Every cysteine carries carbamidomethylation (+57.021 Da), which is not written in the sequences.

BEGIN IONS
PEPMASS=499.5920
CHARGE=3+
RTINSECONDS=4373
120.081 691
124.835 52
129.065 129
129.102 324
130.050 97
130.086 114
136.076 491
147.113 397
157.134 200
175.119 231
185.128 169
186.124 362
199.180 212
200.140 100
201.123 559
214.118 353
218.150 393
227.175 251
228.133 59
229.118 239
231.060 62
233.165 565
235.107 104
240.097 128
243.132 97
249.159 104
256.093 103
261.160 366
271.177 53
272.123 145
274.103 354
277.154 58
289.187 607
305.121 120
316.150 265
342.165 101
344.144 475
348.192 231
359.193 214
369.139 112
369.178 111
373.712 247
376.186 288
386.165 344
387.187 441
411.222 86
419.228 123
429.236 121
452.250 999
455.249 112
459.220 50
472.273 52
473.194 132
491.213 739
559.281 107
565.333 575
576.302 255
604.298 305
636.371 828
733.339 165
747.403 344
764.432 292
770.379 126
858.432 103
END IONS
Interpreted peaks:
y1	147.113
y2	218.150
y3	289.187
y4	452.250
y5	565.333
y6	636.371
y7	764.432
b2	261.160
b3	376.186
b4	491.213
b5	604.298
b6	733.339
y1-H2O	129.102
y1-NH3	130.086
y2-H2O	200.140
y2-NH3	201.123
y3-H2O	271.177
y7-NH3	747.403
a2	233.165
a3	348.192
a5	576.302
internal AL-CO	157.134
internal AL	185.128
internal LD	229.118
internal DD	231.060
internal YA	235.107
internal LE	243.132
internal LY-CO	249.159
internal LY	277.154
internal LDD	344.144
internal ALYA	419.228
immonium F	120.081
immonium Y	136.076
ID: FLDDLEQALYAAK
ID confidence: 99%
Runners-up: nothing close
Modified residues: none
Bonds covered: 11 of 12
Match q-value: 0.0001
From protein: 6-phosphogluconate dehydrogenase, decarboxylating (PSYICH_LOCUS13550, A0A9P0D8A9)
Precursor neutral mass: 1495.754 Da
Residues whose order the peaks leave open: F1-L2

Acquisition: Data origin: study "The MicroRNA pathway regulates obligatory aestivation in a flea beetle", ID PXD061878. The material is from Psylliodes chrysocephalus. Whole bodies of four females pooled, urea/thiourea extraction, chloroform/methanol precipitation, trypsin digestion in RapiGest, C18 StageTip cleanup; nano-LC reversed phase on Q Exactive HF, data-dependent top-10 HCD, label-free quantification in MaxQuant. Cleavage enzyme: trypsin. Fragmentation technique: HCD.